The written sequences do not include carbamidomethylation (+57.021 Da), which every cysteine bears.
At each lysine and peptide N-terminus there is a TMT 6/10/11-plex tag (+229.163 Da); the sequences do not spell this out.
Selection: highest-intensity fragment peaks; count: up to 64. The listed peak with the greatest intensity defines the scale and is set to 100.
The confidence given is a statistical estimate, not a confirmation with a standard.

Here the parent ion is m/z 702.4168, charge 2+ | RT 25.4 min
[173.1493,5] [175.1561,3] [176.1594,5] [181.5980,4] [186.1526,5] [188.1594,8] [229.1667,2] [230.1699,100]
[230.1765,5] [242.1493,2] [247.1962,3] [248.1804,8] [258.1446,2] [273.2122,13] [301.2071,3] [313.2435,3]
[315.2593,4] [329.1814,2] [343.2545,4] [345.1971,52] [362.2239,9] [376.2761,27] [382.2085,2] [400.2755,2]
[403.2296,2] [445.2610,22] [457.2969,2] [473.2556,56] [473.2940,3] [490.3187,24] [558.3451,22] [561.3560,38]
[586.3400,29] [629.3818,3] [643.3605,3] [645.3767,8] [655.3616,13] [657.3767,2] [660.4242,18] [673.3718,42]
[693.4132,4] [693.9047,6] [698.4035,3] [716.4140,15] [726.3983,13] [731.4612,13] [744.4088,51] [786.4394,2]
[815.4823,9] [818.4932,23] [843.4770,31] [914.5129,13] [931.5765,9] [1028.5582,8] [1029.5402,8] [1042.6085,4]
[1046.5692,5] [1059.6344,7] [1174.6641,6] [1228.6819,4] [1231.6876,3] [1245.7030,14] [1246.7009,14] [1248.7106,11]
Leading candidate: DQLSAVANK
Posterior probability: 0.99
Theoretical neutral mass: 1402.8186 Da
Precursor error: +0.3 ppm
Share of listed intensity explained: 80%
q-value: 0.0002
Taxon: Rattus norvegicus
Observed mass: 1402.819 Da
Residues the ladder does not order: none
Interpreted peaks: [(230.17, "tag ion"), (473.26, "b_2"), (345.20, "b_1"), (744.41, "b_5"), (673.37, "b_4"), (561.36, "y_3"), (843.48, "b_6"), (586.34, "b_3"), (376.28, "y_1"), (490.32, "y_2"), (818.49, "y_6"), (445.26, "a_2"), (558.35, "a_3"), (660.42, "y_4"), (716.41, "a_5"), (655.36, "b_4-H2O"), (914.51, "b_7"), (731.46, "y_5"), (726.40, "b_5-H2O"), (931.58, "y_7"), (815.48, "a_6"), (645.38, "a_4"), (1028.56, "b_8"), (1059.63, "y_8"), (693.90, "parent-NH3 2+"), (693.41, "parent-H2O 2+"), (1042.61, "y_8-NH3"), (473.29, "y_2-NH3"), (329.18, "int. QLS"), (242.15, "int. QL"), (258.14, "int. SAV")]

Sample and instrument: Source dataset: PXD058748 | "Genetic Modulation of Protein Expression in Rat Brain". Species sampled: Rattus norvegicus. Experimental condition: material: whole brain. The sample was digested using trypsin. Tandem mass spectra were obtained on Orbitrap Fusion by means of HCD fragmentation.